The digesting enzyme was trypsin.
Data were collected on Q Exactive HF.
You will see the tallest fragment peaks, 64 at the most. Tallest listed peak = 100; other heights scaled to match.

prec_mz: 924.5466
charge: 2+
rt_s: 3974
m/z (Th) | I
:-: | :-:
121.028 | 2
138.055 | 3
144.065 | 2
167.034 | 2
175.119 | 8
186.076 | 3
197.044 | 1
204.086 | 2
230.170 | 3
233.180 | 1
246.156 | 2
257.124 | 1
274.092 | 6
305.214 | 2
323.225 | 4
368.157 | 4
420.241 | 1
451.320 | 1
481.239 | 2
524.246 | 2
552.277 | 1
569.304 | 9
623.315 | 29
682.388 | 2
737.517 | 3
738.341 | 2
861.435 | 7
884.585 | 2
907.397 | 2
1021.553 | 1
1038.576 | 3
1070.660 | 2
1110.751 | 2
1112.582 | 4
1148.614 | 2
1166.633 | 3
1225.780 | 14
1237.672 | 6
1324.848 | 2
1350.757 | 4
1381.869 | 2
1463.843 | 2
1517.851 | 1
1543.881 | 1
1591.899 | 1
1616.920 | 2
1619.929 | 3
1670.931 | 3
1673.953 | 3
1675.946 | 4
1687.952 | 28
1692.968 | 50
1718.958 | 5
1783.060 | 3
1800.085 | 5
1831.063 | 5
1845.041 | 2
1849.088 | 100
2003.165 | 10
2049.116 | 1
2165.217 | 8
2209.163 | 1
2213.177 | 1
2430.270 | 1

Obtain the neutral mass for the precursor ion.
In daltons, 1847.079, from (m/z − 1.00728) × 2.

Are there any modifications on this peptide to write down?
Reportable modification: yes; a TMTpro tag on the N-terminus and a TMTpro tag on K1.

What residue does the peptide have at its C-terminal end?
Arginine [R].

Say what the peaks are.
ion	m/z
y1	175.12
intact tag	305.21
y4	524.25
y5	623.32
b1	737.52
y6	738.34
b2	884.59
b4	1110.75
b5	1225.78
b6	1324.85
b7	1381.87

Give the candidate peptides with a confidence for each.
1. (+304.21)-K(+304.21)FIIDVGYER, very strong

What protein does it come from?
Actin related protein 3B (Actr3b, A0ABK0LJX9), residues 310 to 319.